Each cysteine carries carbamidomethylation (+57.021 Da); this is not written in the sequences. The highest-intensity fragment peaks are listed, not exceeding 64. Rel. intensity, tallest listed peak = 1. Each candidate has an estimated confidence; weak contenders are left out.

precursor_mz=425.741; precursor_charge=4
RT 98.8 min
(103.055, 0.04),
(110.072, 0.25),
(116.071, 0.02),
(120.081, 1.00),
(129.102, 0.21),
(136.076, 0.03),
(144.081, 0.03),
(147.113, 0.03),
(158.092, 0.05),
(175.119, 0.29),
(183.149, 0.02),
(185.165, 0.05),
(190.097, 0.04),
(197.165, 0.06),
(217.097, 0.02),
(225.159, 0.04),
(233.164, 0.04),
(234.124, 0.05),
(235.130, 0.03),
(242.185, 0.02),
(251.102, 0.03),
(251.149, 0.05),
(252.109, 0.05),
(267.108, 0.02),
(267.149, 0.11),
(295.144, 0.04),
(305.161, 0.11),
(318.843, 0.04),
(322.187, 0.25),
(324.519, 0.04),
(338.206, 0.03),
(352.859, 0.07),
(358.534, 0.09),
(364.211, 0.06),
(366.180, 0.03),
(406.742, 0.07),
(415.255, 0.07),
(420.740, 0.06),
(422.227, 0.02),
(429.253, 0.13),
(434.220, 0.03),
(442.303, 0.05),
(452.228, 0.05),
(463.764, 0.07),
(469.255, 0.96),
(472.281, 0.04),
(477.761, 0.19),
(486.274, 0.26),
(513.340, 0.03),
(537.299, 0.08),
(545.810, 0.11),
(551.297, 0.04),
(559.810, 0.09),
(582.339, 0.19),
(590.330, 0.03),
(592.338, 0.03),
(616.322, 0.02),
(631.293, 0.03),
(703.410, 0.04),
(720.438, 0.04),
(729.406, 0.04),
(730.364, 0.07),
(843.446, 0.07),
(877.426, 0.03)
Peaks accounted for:
  175.119 y1+ +R
  322.187 y2+ +F
  469.255 y3+ +F
  235.130 y3++
  582.339 y4+ +I
  729.406 y5+ +F
  843.446 y6+ +N
  422.227 y6++
  242.185 b2+ +KL
  720.438 b6+
  429.253 b7++ +H
  486.274 b8++ +N
  324.519 b8+++
  559.810 b9++ +F
  158.092 y1-NH3+
  305.161 y2-NH3+
  452.228 y3-NH3+
  225.159 b2-NH3+
  590.330 b5-NH3+
  703.410 b6-NH3+
  420.740 b7-NH3++
  477.761 b8-NH3++
  551.297 b9-NH3++
  251.149 internal HL
  252.109 internal HN
  267.108 internal EH
  267.149 internal FF-CO
  295.144 internal FF
  366.180 internal VEH
  110.072 immonium H
  120.081 immonium F
Possible identities:
#1 KLVEHLHNFIFFR (99%)
Elemental formula: C83H122N22O17 | Matched intensity: 73% | Protein match: ATP-binding cassette sub-family D member 3 (Abcd3, P55096) | Precursor neutral mass: 1698.935 Da | Order not fixed by the main ion series: K1-L2, V3-L6

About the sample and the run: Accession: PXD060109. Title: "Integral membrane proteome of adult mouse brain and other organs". The sample analysed here came from Mus musculus. Experimental condition: genotype: wild type; material: kidney; extract: integral membrane fraction (carbonate-extracted); time: adult. Proteins were subjected to digestion with trypsin.